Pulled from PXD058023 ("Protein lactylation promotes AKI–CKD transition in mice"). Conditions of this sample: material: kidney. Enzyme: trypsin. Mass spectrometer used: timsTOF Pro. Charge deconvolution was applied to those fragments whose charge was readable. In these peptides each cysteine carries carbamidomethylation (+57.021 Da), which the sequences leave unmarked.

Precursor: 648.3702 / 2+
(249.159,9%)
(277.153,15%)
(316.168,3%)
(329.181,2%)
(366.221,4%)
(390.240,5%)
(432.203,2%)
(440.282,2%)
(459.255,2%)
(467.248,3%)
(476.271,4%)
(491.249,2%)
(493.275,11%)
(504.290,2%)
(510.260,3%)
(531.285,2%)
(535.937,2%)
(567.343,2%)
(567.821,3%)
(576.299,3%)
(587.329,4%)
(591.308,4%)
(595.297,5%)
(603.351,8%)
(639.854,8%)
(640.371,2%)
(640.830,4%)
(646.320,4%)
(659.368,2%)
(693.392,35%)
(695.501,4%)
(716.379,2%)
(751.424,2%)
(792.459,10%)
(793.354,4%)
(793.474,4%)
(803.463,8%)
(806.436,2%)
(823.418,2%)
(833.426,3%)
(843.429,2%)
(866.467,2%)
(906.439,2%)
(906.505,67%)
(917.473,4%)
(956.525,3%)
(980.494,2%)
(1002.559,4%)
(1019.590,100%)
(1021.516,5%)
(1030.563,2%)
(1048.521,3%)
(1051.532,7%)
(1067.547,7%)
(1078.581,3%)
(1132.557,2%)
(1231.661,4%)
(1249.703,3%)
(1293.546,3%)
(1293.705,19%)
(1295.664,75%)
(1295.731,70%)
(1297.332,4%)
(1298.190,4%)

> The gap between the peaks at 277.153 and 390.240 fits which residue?
Gap 113.087: leucine or isoleucine (L/I), residue mass 113.084.

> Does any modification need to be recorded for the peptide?
Yes, the peptide has lactylation on K6.

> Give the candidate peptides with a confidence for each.
YIINVK[Lactyl]QFAK
How sure: good

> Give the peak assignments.
a2+ 249.159
b2+ 277.153
internal-K[Lactyl]Q 329.181
b3+ 390.240
y4+ 493.275
b4+ 504.290
b8-NH3++ 531.285
b5+ 603.351
prec-NH3++ 639.854
y5+ 693.392
y6+ 792.459
b6+ 803.463
y7+ 906.505
y8-NH3+ 1002.559
y8+ 1019.590
b8+ 1078.581
prec+ 1295.731

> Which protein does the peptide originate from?
26S proteasome regulatory subunit 7 (Psmc2, P46471), residues 111 to 120.

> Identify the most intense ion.
What appears at m/z 1019.590 is y8+, namely the last 8 residues (INVKQFAK), charge 1+.